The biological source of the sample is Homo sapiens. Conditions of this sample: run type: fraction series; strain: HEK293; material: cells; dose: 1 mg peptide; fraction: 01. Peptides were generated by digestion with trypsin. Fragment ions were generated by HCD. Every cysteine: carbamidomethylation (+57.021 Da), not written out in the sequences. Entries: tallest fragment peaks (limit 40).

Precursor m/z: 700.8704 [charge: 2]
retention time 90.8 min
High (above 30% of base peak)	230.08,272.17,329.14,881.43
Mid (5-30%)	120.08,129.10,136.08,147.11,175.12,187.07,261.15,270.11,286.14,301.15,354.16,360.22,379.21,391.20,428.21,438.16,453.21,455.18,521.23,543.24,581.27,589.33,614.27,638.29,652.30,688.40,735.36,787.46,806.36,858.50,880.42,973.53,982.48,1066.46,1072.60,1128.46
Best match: [Carbamyl]-GEVVDAVVTQVNK [very strong]
PTMs: carbamylation on the N-terminus | Monoisotopic mass: 1399.7307 Da | Error: -3.2 ppm | Bonds covered: 10 of 12 | Protein's organism: Homo sapiens | Observed mass: 1399.726 Da | Order not fixed by the main ion series: G1-E2, T9-Q10
Identified fragments:
* 129.10 = y1-H2O
* 147.11 = y1
* 187.07 = int DA
* 230.08 = b2
* 261.15 = y2
* 286.14 = int VDA
* 301.15 = a3
* 329.14 = b3
* 360.22 = y3
* 543.24 = b5
* 589.33 = y5
* 614.27 = b6
* 688.40 = y6
* 787.46 = y7
* 858.50 = y8
* 973.53 = y9
* 1072.60 = y10